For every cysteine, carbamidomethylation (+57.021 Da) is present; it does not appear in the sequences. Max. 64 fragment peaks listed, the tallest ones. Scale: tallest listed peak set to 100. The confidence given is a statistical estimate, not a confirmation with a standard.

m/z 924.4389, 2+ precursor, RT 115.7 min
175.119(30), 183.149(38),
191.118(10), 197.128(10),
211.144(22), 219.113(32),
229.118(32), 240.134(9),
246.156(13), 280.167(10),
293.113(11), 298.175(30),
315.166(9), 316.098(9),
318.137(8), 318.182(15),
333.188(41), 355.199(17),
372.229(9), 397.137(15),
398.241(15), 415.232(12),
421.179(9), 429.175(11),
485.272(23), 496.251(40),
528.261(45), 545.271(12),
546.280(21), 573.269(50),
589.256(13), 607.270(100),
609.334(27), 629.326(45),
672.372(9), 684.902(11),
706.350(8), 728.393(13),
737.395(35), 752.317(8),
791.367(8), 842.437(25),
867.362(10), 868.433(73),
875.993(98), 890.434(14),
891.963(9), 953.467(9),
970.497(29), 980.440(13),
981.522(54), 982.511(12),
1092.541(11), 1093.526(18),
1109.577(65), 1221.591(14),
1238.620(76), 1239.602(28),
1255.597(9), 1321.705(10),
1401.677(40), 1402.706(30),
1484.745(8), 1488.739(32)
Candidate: LDMSYEQLMQLYSAR
Conf.: 99%
Formula: C80H126N20O26S2; Error: +2.1 ppm; Share of listed intensity explained: 37%; Precursor neutral mass: 1846.863 Da; Peptide ends: one end was not made by the enzyme; Residues whose order the peaks leave open: L1-D2, M3-S4
Fragment matches: y1 175.119, y2 246.156, y3 333.188, y4 496.251, y5 609.334, y6 737.395, y7 868.433, y8 981.522, y9 1109.577, y10 1238.620, y11 1401.677, b2 229.118, b7 867.362, b8 980.440, y9-17 1092.541, y10-17 1221.591, int YE 293.113

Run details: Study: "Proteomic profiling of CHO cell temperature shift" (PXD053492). Biological source: Cricetulus griseus. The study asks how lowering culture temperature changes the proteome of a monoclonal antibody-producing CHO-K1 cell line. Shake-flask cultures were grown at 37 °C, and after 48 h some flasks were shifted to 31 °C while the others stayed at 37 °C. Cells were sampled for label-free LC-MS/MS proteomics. Conditions of this sample: strain: CHO-K1 (monoclonal antibody producing); material: cells; medium: SFM-II; treatment: 37 °C (no shift). The protease used was trypsin. Precursors were fragmented using HCD; instrument: Orbitrap Eclipse.